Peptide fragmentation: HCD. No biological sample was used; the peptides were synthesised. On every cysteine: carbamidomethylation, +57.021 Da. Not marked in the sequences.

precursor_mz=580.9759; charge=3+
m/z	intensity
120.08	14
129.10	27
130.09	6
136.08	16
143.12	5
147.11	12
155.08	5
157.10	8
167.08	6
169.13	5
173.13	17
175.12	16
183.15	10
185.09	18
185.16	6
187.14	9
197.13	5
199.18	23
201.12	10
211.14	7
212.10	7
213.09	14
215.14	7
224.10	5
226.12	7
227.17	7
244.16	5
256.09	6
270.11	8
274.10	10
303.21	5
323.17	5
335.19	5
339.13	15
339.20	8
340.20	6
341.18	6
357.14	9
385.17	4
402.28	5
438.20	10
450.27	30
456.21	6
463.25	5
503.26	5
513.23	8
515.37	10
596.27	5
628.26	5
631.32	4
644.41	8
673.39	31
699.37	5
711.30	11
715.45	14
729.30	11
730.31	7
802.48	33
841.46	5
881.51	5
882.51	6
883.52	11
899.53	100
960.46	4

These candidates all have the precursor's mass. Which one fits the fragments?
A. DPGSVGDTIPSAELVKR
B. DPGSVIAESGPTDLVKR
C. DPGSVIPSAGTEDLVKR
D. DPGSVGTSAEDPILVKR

(A)

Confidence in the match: very strong
Peaks accounted for: 129.10 -> VG-CO internal | 155.08 -> PG internal | 157.10 -> VG internal | 175.12 -> y1 | 183.15 -> IP-CO internal | 185.09 -> a2 | 187.14 -> TI-CO internal | 197.13 -> TI-H2O internal | 211.14 -> IP internal | 213.09 -> b2 | 215.14 -> TI internal | 256.09 -> GDT-H2O internal | 270.11 -> b3 | 274.10 -> GDT internal | 303.21 -> y2 | 339.13 -> b4-H2O | 341.18 -> PGSV internal | 357.14 -> b4 | 385.17 -> PSAE internal | 402.28 -> y3 | 438.20 -> b5-H2O | 450.27 -> y8(2+) | 456.21 -> b5 | 513.23 -> b6 | 515.37 -> y4 | 628.26 -> b7 | 644.41 -> y5 | 711.30 -> b8-H2O | 715.45 -> y6 | 729.30 -> b8 | 802.48 -> y7 | 881.51 -> y8-H2O | 882.51 -> y8-NH3 | 899.53 -> y8